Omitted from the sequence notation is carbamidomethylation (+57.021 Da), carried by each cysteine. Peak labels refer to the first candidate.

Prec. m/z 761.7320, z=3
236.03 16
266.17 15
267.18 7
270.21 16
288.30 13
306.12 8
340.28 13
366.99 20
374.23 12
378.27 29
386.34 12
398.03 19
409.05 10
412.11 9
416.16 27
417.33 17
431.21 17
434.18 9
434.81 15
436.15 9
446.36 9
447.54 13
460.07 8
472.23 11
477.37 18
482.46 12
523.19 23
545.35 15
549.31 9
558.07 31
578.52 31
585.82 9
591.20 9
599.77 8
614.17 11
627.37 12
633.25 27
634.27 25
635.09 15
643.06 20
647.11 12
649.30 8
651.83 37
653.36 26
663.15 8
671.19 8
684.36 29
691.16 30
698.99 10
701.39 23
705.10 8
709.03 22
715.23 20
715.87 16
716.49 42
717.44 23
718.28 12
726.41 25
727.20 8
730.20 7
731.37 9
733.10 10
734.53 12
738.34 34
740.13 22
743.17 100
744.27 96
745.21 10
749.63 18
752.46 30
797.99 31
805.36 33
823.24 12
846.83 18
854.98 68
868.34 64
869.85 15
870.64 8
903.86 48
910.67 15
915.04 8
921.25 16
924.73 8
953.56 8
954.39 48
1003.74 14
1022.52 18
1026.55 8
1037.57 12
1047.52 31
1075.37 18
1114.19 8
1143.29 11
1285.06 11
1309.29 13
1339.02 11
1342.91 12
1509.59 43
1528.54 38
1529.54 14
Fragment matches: y3 +QLR at 416.16, y4 +E at 545.35, y6++ +PI at 378.27, y7 +L at 868.34, y7++ at 434.81, y13++ at 797.99, y14++ +I at 854.98, y15++ +V at 903.86, y16++ +T at 954.39, y18++ +DA at 1047.52, b11++ at 651.83, b13 +IL at 1528.54, b15++ +PI at 869.85, y3-H2O at 398.03, b4-NH3 at 460.07, b5-H2O at 558.07, b6-H2O at 671.19, b10-H2O++ at 578.52, b13 isotope at 1529.54
First choice: [Acetyl]-M[Oxidation]DATVIDELQQILPIEQLR
Estimated probability: 99%
Modified residues: acetylation on the N-terminus and oxidation on M1 | Chemical formula: C99H167N25O34S | Calculated monoisotopic mass: 2282.1828 Da | Mass error: -3.8 ppm | Intensity explained: 29% | Backbone bonds with an ion: 10 of 18 | From protein: Protein sprouty homolog 3 (Spry3, Q3UUD2) | Residues whose order the peaks leave open: D2-A3, D7-Q11, P14-I15, Q17-R19

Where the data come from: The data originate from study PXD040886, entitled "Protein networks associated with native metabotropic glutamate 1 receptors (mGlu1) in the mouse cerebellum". The analysed material came from Mus musculus. Protease used: trypsin. Acquisition: CID on LTQ Orbitrap. Expect fragment mass errors of up to 0.5 m/z.